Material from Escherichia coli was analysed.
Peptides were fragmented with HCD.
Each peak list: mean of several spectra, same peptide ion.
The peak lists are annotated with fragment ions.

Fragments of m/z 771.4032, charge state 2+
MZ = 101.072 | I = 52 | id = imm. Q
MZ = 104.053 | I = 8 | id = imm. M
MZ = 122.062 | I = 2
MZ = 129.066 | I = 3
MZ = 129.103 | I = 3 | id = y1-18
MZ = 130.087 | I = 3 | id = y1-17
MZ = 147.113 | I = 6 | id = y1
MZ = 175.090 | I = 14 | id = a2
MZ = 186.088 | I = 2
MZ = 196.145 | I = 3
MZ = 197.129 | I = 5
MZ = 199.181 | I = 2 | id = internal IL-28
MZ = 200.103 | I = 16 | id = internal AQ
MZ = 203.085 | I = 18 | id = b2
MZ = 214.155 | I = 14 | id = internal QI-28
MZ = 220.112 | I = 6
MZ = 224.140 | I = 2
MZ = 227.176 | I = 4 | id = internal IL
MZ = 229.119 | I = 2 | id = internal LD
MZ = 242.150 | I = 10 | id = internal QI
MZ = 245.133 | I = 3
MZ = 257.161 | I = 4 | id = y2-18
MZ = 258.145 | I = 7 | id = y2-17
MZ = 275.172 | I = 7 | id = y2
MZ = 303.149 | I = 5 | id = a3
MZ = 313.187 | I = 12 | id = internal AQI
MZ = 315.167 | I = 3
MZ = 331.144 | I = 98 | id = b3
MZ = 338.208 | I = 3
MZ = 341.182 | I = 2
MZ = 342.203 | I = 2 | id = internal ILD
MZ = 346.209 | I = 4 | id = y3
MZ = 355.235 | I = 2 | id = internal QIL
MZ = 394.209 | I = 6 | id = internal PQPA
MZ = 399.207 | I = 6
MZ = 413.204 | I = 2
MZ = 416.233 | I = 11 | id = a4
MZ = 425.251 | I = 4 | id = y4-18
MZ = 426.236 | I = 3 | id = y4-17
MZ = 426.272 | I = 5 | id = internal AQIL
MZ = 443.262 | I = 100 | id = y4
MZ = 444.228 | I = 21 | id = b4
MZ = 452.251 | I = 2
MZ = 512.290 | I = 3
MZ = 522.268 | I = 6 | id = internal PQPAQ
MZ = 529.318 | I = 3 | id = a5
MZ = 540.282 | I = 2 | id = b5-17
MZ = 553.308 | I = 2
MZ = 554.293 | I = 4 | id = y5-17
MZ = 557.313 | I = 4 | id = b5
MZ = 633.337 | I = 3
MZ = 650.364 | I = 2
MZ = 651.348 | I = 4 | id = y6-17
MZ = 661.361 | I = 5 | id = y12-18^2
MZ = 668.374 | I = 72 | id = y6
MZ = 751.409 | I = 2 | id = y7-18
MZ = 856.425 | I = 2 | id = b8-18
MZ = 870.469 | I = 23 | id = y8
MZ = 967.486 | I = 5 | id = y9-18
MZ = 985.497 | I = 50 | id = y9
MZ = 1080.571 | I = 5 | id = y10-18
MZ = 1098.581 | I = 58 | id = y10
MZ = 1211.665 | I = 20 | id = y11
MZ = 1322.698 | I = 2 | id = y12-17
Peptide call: MAQILDTTPQPAQK, near certain, 99%
Elemental formula: C66H112N18O22S
Monoisotopic mass: 1540.7919 Da
Explained intensity: 93%
Cleavages seen: 10 of 13